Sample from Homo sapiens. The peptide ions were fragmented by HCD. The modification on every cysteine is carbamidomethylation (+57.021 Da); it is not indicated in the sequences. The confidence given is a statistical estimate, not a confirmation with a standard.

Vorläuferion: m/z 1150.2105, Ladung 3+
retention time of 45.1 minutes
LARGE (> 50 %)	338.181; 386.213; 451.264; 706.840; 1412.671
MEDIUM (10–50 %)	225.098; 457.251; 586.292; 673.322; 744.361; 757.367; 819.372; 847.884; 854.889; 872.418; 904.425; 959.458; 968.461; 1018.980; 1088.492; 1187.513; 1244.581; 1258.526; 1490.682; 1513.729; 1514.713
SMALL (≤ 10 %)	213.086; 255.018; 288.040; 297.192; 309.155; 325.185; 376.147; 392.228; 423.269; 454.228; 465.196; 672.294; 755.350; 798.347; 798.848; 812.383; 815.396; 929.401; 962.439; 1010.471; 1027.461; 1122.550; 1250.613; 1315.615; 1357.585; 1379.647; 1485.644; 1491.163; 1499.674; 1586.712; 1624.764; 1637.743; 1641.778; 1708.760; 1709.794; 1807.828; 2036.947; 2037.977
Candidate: SHLLPPNSFEGAEEEAVQTPAGVESGAASEAPGGR
Match probability: 0.99
PTMs: none
Theoretical neutral mass: 3447.6179 Da
Error: -2.4 ppm
Matched intensity: 86%
Backbone bonds with an ion: 22 of 34
Protein: LBH domain-containing protein 1 (LBHD1, Q9BQE6)
Position in protein: 196-230
Fragment annotation: 225.098 (b2) | 309.155 (internal PPN) | 325.185 (internal PAGV) | 338.181 (b3) | 386.213 (y4) | 423.269 (a4) | 451.264 (b4) | 454.228 (internal PAGVE) | 457.251 (y5) | 586.292 (y6) | 672.294 (internal PPNSFE) | 673.322 (y7) | 706.840 (y16++) | 744.361 (y8) | 757.367 (y17++) | 812.383 (y18-H2O++) | 815.396 (y9) | 819.372 (b15++) | 854.889 (b16++) | 872.418 (y10) | 904.425 (b17++) | 959.458 (y11) | 962.439 (y21-NH3++) | 968.461 (b18++) | 1010.471 (b19-NH3++) | 1018.980 (b19++) | 1088.492 (y12) | 1122.550 (b10) | 1244.581 (y14) | 1250.613 (b12) | 1315.615 (y15) | 1379.647 (b13) | 1412.671 (y16) | 1490.682 (b14-H2O) | 1491.163 (y31-NH3++) | 1499.674 (y31++) | 1513.729 (y17) | 1624.764 (y18-NH3) | 1637.743 (b15) | 1641.778 (y18) | 1708.760 (b16) | 1807.828 (b17) | 2036.947 (b19)